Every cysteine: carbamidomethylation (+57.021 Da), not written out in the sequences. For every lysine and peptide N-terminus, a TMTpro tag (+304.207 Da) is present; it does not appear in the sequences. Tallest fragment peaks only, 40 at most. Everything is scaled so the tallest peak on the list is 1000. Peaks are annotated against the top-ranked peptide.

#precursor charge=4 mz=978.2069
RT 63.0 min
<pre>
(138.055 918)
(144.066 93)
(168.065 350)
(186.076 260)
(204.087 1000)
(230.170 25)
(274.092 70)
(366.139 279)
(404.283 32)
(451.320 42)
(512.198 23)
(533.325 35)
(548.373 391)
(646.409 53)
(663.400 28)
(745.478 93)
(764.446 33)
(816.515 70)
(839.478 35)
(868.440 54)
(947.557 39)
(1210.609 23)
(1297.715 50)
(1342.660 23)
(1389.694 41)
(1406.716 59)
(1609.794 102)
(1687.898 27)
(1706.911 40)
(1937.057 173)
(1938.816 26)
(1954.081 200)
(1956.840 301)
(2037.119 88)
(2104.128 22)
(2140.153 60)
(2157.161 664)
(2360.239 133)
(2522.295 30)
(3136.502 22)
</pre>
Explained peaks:
| m/z | ion |
|---|---|
| 451.32 | y1 |
| 548.37 | y2 |
| 663.40 | y3 |
| 764.45 | y4 |
| 404.28 | b1 |
| 533.33 | b2 |
| 646.41 | b3 |
| 745.48 | b4 |
| 816.52 | b5 |
| 947.56 | b6 |
| 1406.72 | b10 |
| 1389.69 | b10-NH3 |
| 138.06 | HexNAc fragment |
| 144.07 | HexNAc fragment |
| 168.07 | HexNAc-2H2O |
| 186.08 | HexNAc-H2O |
| 204.09 | HexNAc |
| 366.14 | HexHexNAc |
| 512.20 | HexHexNAcFuc |
| 1954.08 | Y0 |
| 2157.16 | Y1 |
| 2360.24 | Y2 |
| 2522.30 | Y3 |
Leading candidate: VELVAMNETDPK, glycosylated (about 1956 Da of glycan, composition uncertain) (90%)
Neutral mass: 3908.798 Da

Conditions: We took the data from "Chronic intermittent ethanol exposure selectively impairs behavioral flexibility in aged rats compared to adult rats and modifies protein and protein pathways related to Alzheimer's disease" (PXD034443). Sample organism: Rattus norvegicus. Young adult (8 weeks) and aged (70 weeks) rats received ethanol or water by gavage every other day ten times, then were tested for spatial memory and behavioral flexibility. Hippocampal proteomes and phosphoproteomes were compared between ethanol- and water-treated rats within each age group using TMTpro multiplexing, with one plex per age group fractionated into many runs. Sample conditions: material: hippocampus; time: young adult (8 weeks old at start); tmt mix: ethanol gavage and water gavage rats; fraction: 20. Digestion enzyme: trypsin. The experiment used Q Exactive HF as its mass spectrometer.